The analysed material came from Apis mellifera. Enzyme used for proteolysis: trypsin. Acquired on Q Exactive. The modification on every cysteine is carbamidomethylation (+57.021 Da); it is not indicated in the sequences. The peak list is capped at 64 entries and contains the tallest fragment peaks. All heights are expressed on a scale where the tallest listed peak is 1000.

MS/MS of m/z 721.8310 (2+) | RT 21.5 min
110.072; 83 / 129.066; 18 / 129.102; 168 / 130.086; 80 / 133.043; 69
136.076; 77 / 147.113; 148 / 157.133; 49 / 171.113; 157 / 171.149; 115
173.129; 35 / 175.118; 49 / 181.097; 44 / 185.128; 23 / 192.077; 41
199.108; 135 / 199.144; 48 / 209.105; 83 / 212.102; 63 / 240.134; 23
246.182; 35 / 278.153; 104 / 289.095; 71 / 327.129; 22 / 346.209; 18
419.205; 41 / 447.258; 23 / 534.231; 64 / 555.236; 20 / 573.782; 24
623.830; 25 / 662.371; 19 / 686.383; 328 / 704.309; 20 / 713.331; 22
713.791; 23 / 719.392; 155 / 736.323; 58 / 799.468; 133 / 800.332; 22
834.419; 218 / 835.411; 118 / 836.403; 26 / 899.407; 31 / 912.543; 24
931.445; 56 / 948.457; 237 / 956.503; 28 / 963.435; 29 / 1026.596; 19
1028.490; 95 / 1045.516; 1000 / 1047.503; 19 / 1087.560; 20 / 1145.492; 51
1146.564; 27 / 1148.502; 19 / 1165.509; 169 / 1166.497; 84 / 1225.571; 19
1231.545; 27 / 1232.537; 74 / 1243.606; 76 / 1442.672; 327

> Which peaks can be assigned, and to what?
147.113 y1
278.153 y2
419.205 b3
534.231 b4
736.323 b6
1165.509 b10
129.102 y1-H2O
130.086 y1-NH3

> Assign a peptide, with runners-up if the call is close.
RFDDTTVQSDMK (99%)
Likely also present: GACQNIIPAATGAAK (2+, m/z 721.88): b2 129.066, b3 289.095, y4 346.209, y5 447.258, y8 686.383, y9 799.468, y11 1026.596